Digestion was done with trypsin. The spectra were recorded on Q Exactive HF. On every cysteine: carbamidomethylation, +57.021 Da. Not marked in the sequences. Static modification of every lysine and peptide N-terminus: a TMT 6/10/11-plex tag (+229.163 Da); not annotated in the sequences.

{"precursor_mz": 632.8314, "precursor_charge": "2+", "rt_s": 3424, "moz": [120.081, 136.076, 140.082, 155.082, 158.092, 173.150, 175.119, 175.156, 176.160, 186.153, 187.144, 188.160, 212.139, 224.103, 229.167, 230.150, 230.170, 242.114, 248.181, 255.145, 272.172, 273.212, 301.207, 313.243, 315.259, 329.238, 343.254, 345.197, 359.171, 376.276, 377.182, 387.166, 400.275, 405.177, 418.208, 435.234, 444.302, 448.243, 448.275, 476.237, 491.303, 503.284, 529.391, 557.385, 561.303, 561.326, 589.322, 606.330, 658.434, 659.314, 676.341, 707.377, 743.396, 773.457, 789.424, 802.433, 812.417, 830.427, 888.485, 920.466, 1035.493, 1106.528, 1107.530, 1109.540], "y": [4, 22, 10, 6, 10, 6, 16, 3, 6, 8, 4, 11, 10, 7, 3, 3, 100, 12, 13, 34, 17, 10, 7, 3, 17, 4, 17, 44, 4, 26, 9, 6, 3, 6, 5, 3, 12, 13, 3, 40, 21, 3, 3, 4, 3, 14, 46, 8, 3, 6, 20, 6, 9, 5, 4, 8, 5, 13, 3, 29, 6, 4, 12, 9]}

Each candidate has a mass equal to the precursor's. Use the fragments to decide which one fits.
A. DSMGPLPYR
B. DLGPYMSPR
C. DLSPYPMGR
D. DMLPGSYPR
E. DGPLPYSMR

DMLPGSYPR, option D. Matches among the b and y ions: 5 for A, 4 for B, 3 for C, 11 for D and 3 for E.

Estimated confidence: 99%
Explained peaks:
230.170,cleaved tag
589.322,b3
345.197,b1
476.237,b2
255.145,y2-NH3
920.466,y8
136.076,Imm-Y
676.341,y6
272.172,y2
175.119,y1
561.326,a3
830.427,b6
448.243,a2
242.114,int(PGS)
158.092,y1-NH3
743.396,b5
802.433,a6
224.103,int(PGS-H2O)
155.082,int(PG)
659.314,y6-NH3
405.177,int(PGSY)
812.417,b6-H2O
418.208,y3-NH3
789.424,y7
435.234,y3